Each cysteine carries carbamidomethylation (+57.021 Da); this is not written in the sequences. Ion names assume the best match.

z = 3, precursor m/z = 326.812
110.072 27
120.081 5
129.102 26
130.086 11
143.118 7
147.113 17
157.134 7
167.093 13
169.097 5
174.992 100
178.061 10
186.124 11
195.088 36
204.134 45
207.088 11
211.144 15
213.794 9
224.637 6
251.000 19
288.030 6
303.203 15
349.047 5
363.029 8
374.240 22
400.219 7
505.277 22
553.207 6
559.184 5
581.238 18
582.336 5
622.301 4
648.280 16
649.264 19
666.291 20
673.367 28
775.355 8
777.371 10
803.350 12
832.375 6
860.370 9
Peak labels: none made
Peptide: no confident match

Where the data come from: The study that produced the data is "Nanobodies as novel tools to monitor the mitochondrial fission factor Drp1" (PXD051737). The sample was obtained from Homo sapiens. Nanotrap immunoprecipitation from Triton lysates, short SDS-PAGE, Coomassie, in-gel tryptic digestion; Easy-nLC 1200 C18 60 min gradient, Q Exactive HF positive mode top-7 HCD DDA; MaxQuant label-free quantification. Conditions of this sample: strain: HEK293; material: cell lysate pull-down (bound fraction); extract: nanotrap immunoprecipitation. For digestion, trypsin was used. The measurements were made on Q Exactive HF. Note that fragments of known charge are reported as if singly charged.